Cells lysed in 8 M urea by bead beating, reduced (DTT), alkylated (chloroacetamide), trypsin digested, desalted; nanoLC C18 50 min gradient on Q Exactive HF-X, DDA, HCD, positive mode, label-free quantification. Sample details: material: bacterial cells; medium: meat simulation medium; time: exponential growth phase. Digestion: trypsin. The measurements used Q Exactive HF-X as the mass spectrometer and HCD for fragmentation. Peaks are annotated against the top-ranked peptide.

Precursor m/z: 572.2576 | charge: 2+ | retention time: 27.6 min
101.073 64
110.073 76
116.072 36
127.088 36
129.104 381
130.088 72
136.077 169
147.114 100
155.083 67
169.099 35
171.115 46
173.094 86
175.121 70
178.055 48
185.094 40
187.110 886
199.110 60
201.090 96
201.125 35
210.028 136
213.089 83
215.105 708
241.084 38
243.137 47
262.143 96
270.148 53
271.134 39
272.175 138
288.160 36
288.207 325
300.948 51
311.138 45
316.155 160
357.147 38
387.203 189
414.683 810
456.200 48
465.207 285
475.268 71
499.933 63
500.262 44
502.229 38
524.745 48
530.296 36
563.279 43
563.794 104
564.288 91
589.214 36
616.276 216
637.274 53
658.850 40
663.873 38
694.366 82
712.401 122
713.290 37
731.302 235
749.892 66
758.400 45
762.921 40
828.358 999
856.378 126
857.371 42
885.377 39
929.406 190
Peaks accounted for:
- 116.072: y1
- 171.115: int TP-28
- 185.094: int PD-28
- 187.110: a2
- 199.110: int TP
- 201.125: int VT
- 213.089: int PD
- 215.105: b2
- 272.175: y2
- 288.160: a3
- 316.155: b3
- 357.147: y6-18^2
- 387.203: y3
- 414.683: y7^2
- 456.200: y8-18^2
- 465.207: y8^2
- 502.229: y4
- 616.276: y5
- 713.290: y6-18
- 731.302: y6
- 828.358: y7
- 929.406: y8
Candidates:
* DVTPDNDDRP 0.99
Modifications: none
Monoisotopic mass: 1142.4840 Da
Precursor error: +14.5 ppm
Intensity explained: 61%
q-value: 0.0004
Neutral mass: 1142.501 Da